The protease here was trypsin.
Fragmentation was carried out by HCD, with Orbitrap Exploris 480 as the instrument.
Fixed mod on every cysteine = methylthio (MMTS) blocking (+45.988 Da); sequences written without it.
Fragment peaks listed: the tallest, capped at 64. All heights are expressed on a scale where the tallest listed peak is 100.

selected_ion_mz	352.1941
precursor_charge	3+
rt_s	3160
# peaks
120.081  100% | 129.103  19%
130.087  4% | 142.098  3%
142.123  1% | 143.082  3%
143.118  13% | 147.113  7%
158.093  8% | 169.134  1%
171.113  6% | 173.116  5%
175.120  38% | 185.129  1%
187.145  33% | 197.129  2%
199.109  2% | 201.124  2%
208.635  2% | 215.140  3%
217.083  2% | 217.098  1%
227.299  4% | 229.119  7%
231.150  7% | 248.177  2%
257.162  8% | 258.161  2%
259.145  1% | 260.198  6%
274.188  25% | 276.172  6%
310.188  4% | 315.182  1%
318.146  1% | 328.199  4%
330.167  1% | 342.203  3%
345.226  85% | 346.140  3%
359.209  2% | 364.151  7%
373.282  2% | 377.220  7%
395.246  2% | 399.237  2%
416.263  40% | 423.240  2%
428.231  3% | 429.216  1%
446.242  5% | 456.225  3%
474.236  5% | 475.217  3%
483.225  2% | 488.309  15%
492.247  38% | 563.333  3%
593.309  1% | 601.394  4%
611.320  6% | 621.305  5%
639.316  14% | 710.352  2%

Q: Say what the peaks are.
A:
  175.120 y1 +R
  274.188 y2 +V
  345.226 y3 +A
  173.116 y3²⁺
  416.263 y4 +A
  208.635 y4²⁺
  563.333 y5 +F
  276.172 b2 +KF
  377.220 b3 +T
  492.247 b4 +D
  639.316 b5 +F
  710.352 b6 +A
  158.093 y1-NH3
  257.162 y2-NH3
  328.199 y3-NH3
  399.237 y4-NH3
  258.161 b2-H2O
  259.145 b2-NH3
  359.209 b3-H2O
  474.236 b4-H2O
  475.217 b4-NH3
  621.305 b5-H2O
  248.177 a2
  611.320 a5
  143.082 int AA
  143.118 int AV-CO
  171.113 int AV
  217.083 int TD
  346.140 int FTD-H2O
  364.151 int FTD
  120.081 imm. F

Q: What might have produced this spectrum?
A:
#1 KFTDFAAVR: high, 99%

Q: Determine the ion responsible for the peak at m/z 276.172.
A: m/z 276.172 = b2; the first 2 residues (KF), charge 1+.

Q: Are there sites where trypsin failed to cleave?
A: Missed sites: 1, after K1.